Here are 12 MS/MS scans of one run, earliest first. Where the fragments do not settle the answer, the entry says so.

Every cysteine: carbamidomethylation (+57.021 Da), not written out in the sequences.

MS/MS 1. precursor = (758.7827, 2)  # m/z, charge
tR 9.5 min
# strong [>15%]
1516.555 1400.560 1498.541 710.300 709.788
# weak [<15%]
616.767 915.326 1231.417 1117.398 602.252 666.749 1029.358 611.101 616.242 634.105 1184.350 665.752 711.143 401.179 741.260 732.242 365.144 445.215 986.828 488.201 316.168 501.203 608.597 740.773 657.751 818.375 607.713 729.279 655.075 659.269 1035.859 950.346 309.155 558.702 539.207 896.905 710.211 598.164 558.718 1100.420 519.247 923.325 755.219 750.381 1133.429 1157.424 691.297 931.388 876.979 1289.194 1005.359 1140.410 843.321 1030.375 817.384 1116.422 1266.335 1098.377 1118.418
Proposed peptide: GEVDSNGS(ph)DGGEASR, firm
Species: Homo sapiens
Order not fixed by the main ion series: G1-E2, D9-G10, G11-R15
Marked peaks: 1516.555 -> prec; 709.788 -> prec-H3PO4++; 616.767 -> y13-H3PO4++; 915.326 -> y9; 1231.417 -> y12; 602.252 -> b6; 1029.358 -> y10; 665.752 -> y13++; 488.201 -> b5; 316.168 -> y3-NH3; 607.713 -> y12-NH3++; 659.269 -> b7; 558.702 -> y11++; 519.247 -> y5; 1133.429 -> y12-H3PO4; 1157.424 -> b13-H3PO4; 691.297 -> y7; 931.388 -> y10-H3PO4; 843.321 -> b9-H3PO4; 1098.377 -> y11-H2O

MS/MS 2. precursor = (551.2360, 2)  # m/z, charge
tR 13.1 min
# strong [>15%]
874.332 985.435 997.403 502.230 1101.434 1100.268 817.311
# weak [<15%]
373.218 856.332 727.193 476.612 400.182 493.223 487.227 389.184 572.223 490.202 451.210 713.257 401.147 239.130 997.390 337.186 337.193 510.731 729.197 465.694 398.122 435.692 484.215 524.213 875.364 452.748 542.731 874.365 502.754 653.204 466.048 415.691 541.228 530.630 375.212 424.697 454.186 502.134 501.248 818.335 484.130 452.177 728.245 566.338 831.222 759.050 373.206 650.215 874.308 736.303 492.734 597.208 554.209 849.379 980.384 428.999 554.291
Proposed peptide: NIGSNY(ph)PEK, good
Species: Homo sapiens
Order not fixed by the main ion series: N1-I2, S4-Y6, P7-K9
Marked peaks: 874.332 -> y7; 817.311 -> y6; 856.332 -> y7-H2O; 713.257 -> y5-NH3; 542.731 -> prec-NH3++; 502.134 -> internal GSNY(ph); 373.206 -> y3

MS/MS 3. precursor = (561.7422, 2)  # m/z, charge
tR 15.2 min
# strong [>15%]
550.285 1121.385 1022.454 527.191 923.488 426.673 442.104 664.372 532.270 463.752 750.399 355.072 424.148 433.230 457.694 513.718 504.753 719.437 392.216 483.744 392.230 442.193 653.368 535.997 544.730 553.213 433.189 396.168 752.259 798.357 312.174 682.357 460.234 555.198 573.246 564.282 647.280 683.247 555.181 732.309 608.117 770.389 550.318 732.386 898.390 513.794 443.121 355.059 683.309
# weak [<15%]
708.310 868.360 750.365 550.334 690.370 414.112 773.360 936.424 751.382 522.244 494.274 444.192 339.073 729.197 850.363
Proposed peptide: EY(ph)SIGTGSTK, good
Species: Homo sapiens
Order not fixed by the main ion series: E1-Y2, S3-I4, G5-T6, G7-K10
Marked peaks: 550.285 -> y6; 442.104 -> b3-H2O; 532.270 -> y6-H2O; 750.399 -> y8; 355.072 -> b2-H2O; 392.216 -> y4; 555.181 -> b4-H2O; 732.386 -> y8-H2O

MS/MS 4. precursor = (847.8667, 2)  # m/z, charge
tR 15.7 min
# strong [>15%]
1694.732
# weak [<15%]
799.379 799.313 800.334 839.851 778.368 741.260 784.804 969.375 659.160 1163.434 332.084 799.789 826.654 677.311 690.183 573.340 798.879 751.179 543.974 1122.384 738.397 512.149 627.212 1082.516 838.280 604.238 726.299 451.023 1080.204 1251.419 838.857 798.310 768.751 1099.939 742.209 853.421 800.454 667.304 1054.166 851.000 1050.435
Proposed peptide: TNY(ph)NDRYDEIRR, speculative; TNYNDRY(ph)DEIRR, speculative
Marked peaks, taking the likeliest candidate: 1694.732 -> prec; 573.340 -> y4; 798.879 -> prec-H3PO4++; 1122.384 -> b8; 1251.419 -> b9; 838.857 -> prec-H2O++

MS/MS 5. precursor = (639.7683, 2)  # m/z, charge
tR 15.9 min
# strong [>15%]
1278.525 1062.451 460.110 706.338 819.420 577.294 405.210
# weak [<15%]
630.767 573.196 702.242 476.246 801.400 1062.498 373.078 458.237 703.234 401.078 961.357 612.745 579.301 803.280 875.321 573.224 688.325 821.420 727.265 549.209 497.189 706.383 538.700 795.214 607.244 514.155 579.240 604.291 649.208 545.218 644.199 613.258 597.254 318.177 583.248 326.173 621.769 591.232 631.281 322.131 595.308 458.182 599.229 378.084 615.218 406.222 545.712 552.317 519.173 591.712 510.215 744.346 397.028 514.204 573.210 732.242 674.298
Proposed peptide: SEY(ph)IETASGNK, firm
Species: Homo sapiens
Order not fixed by the main ion series: S1-E2, G9-K11
Marked peaks: 1278.525 -> prec; 1062.451 -> y9; 460.110 -> b3; 706.338 -> y7; 819.420 -> y8; 577.294 -> y6; 405.210 -> y4; 630.767 -> prec-H2O++; 573.196 -> b4; 702.242 -> b5; 476.246 -> y5; 373.078 -> internal EY(ph); 458.237 -> y5-H2O; 961.357 -> b8; 803.280 -> b6; 688.325 -> y7-H2O; 318.177 -> y3

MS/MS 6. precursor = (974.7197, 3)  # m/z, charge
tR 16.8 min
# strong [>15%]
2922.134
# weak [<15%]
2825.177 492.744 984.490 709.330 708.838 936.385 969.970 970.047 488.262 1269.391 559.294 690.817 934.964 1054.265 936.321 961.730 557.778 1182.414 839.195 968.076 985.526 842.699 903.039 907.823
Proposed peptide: TTES(ph)GS(ph)DSESKPDQEAEPQEAAGAQGR, speculative; TTES(ph)GSDS(ph)ESKPDQEAEPQEAAGAQGR, speculative; TT(ph)ESGS(ph)DSESKPDQEAEPQEAAGAQGR, speculative; TTESGS(ph)DS(ph)ESKPDQEAEPQEAAGAQGR, speculative
Marked peaks, taking the likeliest candidate: 2922.134 -> prec; 492.744 -> y10++; 984.490 -> y10; 488.262 -> y5; 1269.391 -> b11; 559.294 -> y6; 1054.265 -> b9; 1182.414 -> b21++

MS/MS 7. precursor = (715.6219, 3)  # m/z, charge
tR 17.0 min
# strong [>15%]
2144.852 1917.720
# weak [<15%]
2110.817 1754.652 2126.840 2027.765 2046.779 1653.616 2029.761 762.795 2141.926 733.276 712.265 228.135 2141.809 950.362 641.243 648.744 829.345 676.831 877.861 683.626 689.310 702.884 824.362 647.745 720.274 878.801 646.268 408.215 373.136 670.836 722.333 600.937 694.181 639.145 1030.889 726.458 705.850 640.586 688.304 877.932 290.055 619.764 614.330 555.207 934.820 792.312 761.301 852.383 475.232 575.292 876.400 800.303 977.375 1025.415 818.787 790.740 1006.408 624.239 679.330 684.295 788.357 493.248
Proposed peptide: VQYTETEPY(ph)HNY(ph)RER, good
Species: Homo sapiens
Order not fixed by the main ion series: V1-Q2, P8-R15
Marked peaks: 2144.852 -> prec; 1917.720 -> y13; 1754.652 -> y12; 2027.765 -> y14-H2O; 1653.616 -> y11; 762.795 -> y10++; 712.265 -> y9++; 228.135 -> b2; 950.362 -> y13-H2O++; 647.745 -> y8++; 722.333 -> b6; 800.303 -> y5-NH3; 977.375 -> b14-NH3++; 818.787 -> y11-NH3++

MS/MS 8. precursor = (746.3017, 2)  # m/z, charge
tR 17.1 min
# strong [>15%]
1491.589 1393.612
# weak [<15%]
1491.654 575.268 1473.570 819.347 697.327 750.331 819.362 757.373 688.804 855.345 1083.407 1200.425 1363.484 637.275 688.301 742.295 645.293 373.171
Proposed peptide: KYDDDIS(ph)PSEDK, good
Species: Homo sapiens
Order not fixed by the main ion series: P8-K12
Marked peaks: 1491.589 -> prec; 575.268 -> y5; 819.347 -> b7-H3PO4; 750.331 -> b6; 757.373 -> y7-H3PO4; 855.345 -> y7; 1083.407 -> b9-H2O; 1200.425 -> y10; 1363.484 -> y11; 373.171 -> y3-H2O

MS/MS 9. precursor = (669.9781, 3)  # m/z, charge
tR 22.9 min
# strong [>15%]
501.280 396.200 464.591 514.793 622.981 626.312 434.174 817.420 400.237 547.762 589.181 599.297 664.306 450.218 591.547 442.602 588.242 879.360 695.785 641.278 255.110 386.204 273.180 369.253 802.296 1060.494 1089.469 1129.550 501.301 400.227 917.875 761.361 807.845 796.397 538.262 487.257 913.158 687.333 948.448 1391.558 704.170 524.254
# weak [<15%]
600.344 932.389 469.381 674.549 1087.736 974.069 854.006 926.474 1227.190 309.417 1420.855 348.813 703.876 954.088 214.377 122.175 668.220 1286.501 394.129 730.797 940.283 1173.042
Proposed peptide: QGSITS(ph)PQANEQSVTPQR, good
Species: Homo sapiens
Order not fixed by the main ion series: Q1-I4, S6-Q8, A9-S13, P16-R18
Marked peaks: 501.280 -> y4; 664.306 -> prec-NH3+++; 879.360 -> b8; 255.110 -> b3-H2O; 386.204 -> b4; 1129.550 -> y10; 400.227 -> y3; 487.257 -> b5; 1391.558 -> b13-NH3; 600.344 -> y5; 932.389 -> b9-H2O; 926.474 -> y8-H2O

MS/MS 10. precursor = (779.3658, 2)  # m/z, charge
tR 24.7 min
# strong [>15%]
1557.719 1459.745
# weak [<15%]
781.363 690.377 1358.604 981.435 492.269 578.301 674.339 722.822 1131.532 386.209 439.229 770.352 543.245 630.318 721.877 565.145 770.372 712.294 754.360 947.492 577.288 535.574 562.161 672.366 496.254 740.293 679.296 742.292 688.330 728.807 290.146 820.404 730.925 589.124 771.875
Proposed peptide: LSKS(ph)DEQLSSLDR, good
Species: Homo sapiens
Order not fixed by the main ion series: K3-D5, S9-L11, D12-R13
Marked peaks: 1557.719 -> prec; 690.377 -> y6; 981.435 -> b8; 722.822 -> y12++; 1131.532 -> y10-H3PO4; 386.209 -> y3-NH3; 770.352 -> prec-H2O++; 630.318 -> y11-H3PO4++; 770.372 -> b7-H3PO4; 712.294 -> a6; 947.492 -> y8; 577.288 -> y5; 672.366 -> y6-H2O; 740.293 -> b6; 679.296 -> y11++; 290.146 -> y2

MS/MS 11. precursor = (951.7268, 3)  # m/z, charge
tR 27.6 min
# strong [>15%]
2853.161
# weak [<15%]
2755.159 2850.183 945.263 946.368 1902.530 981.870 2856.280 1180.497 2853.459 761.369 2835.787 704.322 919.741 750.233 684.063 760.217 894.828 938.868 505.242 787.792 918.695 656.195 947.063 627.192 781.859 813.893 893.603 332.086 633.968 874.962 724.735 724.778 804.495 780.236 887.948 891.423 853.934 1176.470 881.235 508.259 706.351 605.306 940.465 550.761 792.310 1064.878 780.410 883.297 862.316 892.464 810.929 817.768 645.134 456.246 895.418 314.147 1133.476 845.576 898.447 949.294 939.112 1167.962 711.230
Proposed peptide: QTS(ph)NRS(ph)EPSGEINIDSSGETVGSGER, speculative; QTSNRS(ph)EPS(ph)GEINIDSSGETVGSGER, speculative; QTS(ph)NRSEPS(ph)GEINIDSSGETVGSGER, speculative; QT(ph)SNRS(ph)EPSGEINIDSSGETVGSGER, speculative
Marked peaks, taking the likeliest candidate: 2853.161 -> prec; 981.870 -> b17++; 1180.497 -> y12; 704.322 -> y14++; 894.828 -> b15++; 505.242 -> y5; 891.423 -> y9

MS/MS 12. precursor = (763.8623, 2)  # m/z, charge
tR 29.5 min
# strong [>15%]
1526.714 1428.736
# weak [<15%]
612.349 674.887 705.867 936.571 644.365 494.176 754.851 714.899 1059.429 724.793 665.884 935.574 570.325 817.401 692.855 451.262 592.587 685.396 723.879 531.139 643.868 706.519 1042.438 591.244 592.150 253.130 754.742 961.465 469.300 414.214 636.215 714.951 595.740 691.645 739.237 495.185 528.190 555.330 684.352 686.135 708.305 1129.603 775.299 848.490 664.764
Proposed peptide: RS(ph)TS(ph)PIIGSPPVR, tentative; RST(ph)S(ph)PIIGSPPVR, speculative; RS(ph)T(ph)SPIIGSPPVR, speculative
Species: Homo sapiens
Marked peaks, taking the likeliest candidate: 1526.714 -> prec; 612.349 -> y6; 494.176 -> b4-H3PO4; 754.851 -> prec-H2O++; 1059.429 -> b9; 935.574 -> y9; 817.401 -> b7-H3PO4; 451.262 -> y4-NH3; 592.150 -> b4; 961.465 -> b9-H3PO4; 555.330 -> y5

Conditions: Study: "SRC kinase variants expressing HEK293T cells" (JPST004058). Species sampled: Homo sapiens. The sample: strain: HEK293T; material: cell lysate; extract: TiO2 phosphopeptide enrichment. Digested with trypsin.